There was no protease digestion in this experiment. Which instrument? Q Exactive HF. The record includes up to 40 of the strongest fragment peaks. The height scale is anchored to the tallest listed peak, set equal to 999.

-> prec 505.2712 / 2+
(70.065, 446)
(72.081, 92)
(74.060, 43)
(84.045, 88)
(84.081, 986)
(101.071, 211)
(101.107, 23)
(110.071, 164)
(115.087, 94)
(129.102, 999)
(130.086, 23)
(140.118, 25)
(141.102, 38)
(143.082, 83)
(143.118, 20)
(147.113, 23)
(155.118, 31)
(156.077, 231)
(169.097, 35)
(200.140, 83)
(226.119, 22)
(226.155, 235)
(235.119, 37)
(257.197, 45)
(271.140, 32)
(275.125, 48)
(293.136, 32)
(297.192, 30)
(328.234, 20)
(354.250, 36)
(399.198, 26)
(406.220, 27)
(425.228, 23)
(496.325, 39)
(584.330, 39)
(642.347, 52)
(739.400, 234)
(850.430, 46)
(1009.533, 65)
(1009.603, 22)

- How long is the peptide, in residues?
  The peptide has 9 residues.

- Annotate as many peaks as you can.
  {"156.077": "y1", "293.136": "y2", "406.220": "y3", "642.347": "y5", "739.400": "y6", "143.082": "b2", "271.140": "b3", "275.125": "y2-H2O", "850.430": "y7-NH3", "115.087": "a2", "1009.533": "precursor", "584.330": "internal PHVIH", "70.065": "Imm-P", "72.081": "Imm-V", "84.045": "Imm-Q-NH3", "101.071": "Imm-Q", "110.071": "Imm-H"}

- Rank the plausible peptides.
  1. AAQPHVIHH, firm, 99%

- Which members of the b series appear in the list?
  b2 and b3.

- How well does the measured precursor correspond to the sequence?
  The m/z should be 505.2700 in theory, so the error is +2.5 ppm.

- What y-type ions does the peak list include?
  y1, y2, y3, y5 and y6.

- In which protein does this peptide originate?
  Protein FAM168A (FAM168A, Q92567, Homo sapiens), residues 159 to 167.